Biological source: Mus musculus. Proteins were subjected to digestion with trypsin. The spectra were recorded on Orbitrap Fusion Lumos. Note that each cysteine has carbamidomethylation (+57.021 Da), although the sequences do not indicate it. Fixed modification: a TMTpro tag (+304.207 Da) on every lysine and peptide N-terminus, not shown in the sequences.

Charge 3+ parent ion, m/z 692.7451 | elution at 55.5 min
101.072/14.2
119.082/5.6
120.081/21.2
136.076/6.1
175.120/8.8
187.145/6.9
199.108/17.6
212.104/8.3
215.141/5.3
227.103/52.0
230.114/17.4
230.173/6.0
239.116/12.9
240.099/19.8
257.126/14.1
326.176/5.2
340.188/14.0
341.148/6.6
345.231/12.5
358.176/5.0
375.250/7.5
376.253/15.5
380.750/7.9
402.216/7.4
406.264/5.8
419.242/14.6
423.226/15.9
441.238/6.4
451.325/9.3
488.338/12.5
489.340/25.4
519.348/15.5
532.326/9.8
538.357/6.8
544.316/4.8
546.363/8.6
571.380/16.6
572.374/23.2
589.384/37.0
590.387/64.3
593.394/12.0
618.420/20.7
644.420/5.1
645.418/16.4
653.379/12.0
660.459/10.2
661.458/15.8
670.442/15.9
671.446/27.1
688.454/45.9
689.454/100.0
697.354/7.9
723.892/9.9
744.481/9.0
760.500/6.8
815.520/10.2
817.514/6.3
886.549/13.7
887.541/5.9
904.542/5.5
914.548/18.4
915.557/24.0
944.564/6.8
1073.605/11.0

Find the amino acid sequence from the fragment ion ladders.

Converting the precursor at m/z 692.7451 (3+) to neutral mass gives 2075.213 Da.

y series | from C-terminus | start H2O + H+ (19.018):
y1 175.120: +156.102 = R
y3 419.242: +244.122 = a gap that fits F + P, or L/I + M (order open)
y4 532.326: +113.084 = L/I
y5 645.418: +113.092 = L/I
y6 744.481: +99.063 = V
y7 815.520: +71.039 = A
y8 944.564: +129.044 = E
y9 1073.605: +129.041 = E
The gap from the last y ion to the whole peptide (MH+) is 1002.62, which corresponds to residues not identified by this step

b series, N-terminal residue first, counted from a proton (1.007):
b1 406.264: +405.257 = T with the terminal +304.21
b2 519.348: +113.084 = L/I
b3 618.420: +99.072 = V
b4 689.454: +71.034 = A
b5 760.500: +71.046 = A
b6 817.514: +57.014 = G
b7 904.542: +87.028 = S

b 904.542 plus y 1073.605 differs from the neutral mass plus two protons by 99.08 = V

What the steps support is TLVAAGSVEEAVLL<244.122>R; they leave the rest open. Read L as L or I.

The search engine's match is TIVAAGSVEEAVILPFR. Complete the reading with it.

244.122: PF, 244.121 by calculation
Its calculated mass is 2075.195 Da, and the precursor gives 2075.213.

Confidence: very high, 99%
Marked peaks: {"imm F": 120.081, "y1": 175.120, "y3-17": 402.216, "b1": 406.264, "y3": 419.242, "b2": 519.348, "y4": 532.326, "b3": 618.420, "y5": 645.418, "a4": 661.458, "b4-18": 671.446, "b4": 689.454, "y6": 744.481, "b5": 760.500, "y7": 815.520, "b6": 817.514, "b7": 904.542, "y8": 944.564, "y9": 1073.605}